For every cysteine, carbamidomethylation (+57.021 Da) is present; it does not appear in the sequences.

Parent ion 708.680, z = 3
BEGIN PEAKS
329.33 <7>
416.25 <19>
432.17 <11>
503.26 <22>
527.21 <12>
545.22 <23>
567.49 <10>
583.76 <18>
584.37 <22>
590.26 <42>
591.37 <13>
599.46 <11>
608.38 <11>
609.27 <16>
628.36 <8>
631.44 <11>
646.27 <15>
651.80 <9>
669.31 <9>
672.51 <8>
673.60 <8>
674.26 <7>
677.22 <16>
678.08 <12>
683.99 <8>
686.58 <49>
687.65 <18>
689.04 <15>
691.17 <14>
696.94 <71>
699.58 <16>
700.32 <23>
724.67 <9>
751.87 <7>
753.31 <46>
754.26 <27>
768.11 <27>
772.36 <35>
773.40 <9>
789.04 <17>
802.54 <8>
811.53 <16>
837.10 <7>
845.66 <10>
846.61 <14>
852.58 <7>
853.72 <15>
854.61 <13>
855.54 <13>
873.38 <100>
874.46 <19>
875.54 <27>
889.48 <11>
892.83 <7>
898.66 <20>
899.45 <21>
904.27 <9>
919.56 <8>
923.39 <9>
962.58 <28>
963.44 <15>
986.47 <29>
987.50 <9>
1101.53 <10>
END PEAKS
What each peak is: 329.33 y3 +PGR | 416.25 y4 +S | 503.26 y5 +S | 590.26 y6 +S | 753.31 y7 +Y | 923.39 y9 +GI | 567.49 y11++ +PL | 631.44 y12++ +K | 689.04 y13++ +D | 724.67 y14++ +A | 789.04 y15++ +E | 853.72 y16++ +E | 962.58 y18++ +SM | 677.22 b6 | 686.58 b13++ | 768.11 b14++ +Y | 811.53 b15++ +S | 898.66 b17++ +SS | 802.54 b15-H2O++ | 591.37 y6 13C | 754.26 y7 13C
Rank 1: SLSMEEADKPLGIYSSSPGR
Confidence in the match: 99%
Modifications: none | Formula: C90H146N24O33S | Monoisotopic mass: 2123.0205 Da | Bonds covered: 13 of 19 | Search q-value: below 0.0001 | Precursor neutral mass: 2123.018 Da | Order not fixed by the main ion series: S1-L2, S3-M4, P10-L11, G12-I13, P18-R20

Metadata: This sample is of Magallana gigas origin. Conditions of this sample: material: gill mitochondria; extract: phosphoprotein-enriched mitochondrial proteins. The digesting enzyme was trypsin. MS2 resolution: low (0.5 m/z tolerance).